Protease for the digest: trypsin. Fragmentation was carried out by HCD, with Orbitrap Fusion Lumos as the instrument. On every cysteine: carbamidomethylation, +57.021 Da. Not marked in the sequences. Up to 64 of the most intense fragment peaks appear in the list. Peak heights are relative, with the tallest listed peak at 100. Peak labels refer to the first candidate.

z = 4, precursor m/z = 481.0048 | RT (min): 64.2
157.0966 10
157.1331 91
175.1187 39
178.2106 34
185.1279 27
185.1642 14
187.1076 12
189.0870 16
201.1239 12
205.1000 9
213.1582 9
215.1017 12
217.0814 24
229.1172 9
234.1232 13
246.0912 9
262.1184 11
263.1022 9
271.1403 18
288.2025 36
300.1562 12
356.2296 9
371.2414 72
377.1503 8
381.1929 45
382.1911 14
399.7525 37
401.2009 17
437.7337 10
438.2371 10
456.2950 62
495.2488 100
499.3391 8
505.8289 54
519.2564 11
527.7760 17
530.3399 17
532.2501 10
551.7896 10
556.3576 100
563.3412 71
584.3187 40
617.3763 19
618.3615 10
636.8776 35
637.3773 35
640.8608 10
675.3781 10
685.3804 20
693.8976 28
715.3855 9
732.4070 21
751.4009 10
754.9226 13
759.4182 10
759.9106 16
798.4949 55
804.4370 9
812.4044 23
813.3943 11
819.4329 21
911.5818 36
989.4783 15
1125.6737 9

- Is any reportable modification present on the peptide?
  Yes, modified as follows: a diglycine remnant of ubiquitin on K13.

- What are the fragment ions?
  175.1187 = y1, 288.2025 = y2, 381.1929 = b6^2, 382.1911 = b3, 437.7337 = b7^2, 438.2371 = b7^2 isotope, 495.2488 = b8^2, 519.2564 = b4, 530.3399 = y3, 551.7896 = b9^2, 617.3763 = y4, 732.4070 = y5, 819.4329 = y6, 989.4783 = b8

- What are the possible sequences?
  HLMHLELDISDSK[GG]IR
How sure: 0.99

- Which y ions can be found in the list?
  y1, y2, y3, y4, y5 and y6.